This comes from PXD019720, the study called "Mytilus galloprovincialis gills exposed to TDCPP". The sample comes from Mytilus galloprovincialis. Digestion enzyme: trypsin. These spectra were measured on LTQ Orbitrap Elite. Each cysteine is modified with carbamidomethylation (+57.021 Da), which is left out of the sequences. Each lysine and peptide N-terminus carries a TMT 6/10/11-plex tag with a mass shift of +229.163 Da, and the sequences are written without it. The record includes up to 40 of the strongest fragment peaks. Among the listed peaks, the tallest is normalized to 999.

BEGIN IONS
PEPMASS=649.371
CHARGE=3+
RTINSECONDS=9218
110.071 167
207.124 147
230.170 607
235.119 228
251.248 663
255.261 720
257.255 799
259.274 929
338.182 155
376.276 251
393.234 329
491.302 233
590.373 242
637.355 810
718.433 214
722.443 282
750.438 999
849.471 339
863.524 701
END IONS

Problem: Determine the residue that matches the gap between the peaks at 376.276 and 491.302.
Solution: Observed difference: 115.026. Matching residue: aspartate (D). Residue mass: 115.027.

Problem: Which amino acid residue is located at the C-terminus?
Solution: Lysine, K.

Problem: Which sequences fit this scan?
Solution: YPFILPHMQVDK
Confidence: confident
Alternatives: none found

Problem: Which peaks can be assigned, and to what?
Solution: 376.276: y1; 491.302: y2; 590.373: y3; 718.433: y4; 849.471: y5; 393.234: b1; 637.355: b3; 750.438: b4; 863.524: b5; 722.443: a4; 207.124: int(PH-CO); 235.119: int(PH); 110.071: imm H; 230.170: whole tag